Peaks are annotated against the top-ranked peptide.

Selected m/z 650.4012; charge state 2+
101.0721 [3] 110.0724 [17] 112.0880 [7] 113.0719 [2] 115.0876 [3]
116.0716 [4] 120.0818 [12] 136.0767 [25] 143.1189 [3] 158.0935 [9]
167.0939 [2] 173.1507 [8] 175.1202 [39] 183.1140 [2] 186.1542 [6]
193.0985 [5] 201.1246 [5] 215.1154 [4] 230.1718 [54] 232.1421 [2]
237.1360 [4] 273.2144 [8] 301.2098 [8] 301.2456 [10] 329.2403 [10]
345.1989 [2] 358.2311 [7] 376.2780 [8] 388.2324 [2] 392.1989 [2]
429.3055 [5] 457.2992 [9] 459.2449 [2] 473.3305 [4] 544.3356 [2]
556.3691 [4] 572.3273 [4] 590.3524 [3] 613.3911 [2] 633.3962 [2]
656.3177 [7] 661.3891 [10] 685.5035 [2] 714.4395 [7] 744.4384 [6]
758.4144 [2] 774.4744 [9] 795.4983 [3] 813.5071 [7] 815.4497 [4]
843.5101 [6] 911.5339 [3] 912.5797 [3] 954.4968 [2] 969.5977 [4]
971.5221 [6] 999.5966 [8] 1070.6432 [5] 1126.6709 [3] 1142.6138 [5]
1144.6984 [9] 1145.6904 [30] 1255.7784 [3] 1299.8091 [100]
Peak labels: y1 +R (175.12) | y2 +G (232.14) | y4 +GV (388.23) | y8 (744.44) | y9 +V (843.51) | y11 +GV (999.60) | b1 +(tmt)-A (301.21) | b2 +G (358.23) | b3 +V (457.30) | b4 +V (556.37) | b5 +G (613.39) | b6 +T (714.44) | b7 +V (813.51) | b8 +V (912.58) | b9 +G (969.60) | y1-NH3 (158.09) | y2-NH3 (215.12) | b7-H2O (795.50) | a1 (273.21) | a3 (429.31) | p (1299.81) | imm. R-NH3 (112.09) | intact tag (230.17)
Possible sequences: {"(tmt)-AGVVGTVVGVGR": 0.99}
Mods: a TMT 6/10/11-plex tag on the N-terminus
Formula: C54[13C]4H103N16[15N]O16
Calculated mass: 1298.7873 Da
Intensity explained: 55%
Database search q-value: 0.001
Species: Cupriavidus necator

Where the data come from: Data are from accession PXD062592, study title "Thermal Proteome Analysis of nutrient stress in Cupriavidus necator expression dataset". The sample was sourced from Cupriavidus necator H16. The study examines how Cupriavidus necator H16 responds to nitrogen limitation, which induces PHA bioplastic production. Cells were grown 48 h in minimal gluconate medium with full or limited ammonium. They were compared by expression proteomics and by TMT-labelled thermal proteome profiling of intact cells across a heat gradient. Experimental condition: strain: H16; material: cells. The sample was digested using trypsin. Spectrometer: Q Exactive. Fragment peaks have been charge-reduced to 1+ wherever their charge could be determined.